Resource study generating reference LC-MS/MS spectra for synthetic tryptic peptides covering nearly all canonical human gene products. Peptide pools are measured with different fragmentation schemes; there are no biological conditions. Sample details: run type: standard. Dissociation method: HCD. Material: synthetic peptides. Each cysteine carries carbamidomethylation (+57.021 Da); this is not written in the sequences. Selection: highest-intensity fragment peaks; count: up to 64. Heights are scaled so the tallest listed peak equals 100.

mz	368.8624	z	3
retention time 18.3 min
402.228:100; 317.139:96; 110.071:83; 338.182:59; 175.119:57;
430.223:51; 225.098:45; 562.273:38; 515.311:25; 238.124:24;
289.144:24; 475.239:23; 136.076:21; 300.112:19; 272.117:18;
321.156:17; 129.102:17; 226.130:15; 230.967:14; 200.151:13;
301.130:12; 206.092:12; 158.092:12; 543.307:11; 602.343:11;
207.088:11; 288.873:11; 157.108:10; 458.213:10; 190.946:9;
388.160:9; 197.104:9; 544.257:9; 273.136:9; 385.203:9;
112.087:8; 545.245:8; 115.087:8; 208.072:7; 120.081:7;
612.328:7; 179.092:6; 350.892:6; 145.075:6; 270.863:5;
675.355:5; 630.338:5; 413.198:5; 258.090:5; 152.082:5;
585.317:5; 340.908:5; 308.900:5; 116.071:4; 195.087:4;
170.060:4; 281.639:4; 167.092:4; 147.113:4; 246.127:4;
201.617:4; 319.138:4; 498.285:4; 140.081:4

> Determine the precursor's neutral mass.
Subtract 1.00728 from the m/z and multiply the result by 3: 1103.565 Da.

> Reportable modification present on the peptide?
No.

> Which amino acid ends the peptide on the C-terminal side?
R (arginine).

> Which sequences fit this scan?
RCLLSHYR
P(correct): 99%
Other contenders: none

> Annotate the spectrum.
Imm-H = 110.071, Imm-R-NH3 = 112.087, Imm-Y = 136.076, y1-H2O = 157.108, y1-NH3 = 158.092, y1 = 175.119, int SH-CO = 197.104, int SH-H2O = 207.088, int SH = 225.098, y3++ = 238.124, int HY-CO = 273.136, y4++ = 281.639, a2 = 289.144, b2-NH3 = 300.112, int HY = 301.130, b2 = 317.139, y2-NH3 = 321.156, y2 = 338.182, int SHY = 388.160, a3 = 402.228, b3-NH3 = 413.198, b3 = 430.223, y3-NH3 = 458.213, y3 = 475.239, a4 = 515.311, b4 = 543.307, y4-H2O = 544.257, y4-NH3 = 545.245, y4 = 562.273, a5 = 602.343, b5-H2O = 612.328, b5 = 630.338, y5 = 675.355

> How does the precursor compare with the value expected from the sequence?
-0.4 ppm, based on a calculated m/z of 368.8626.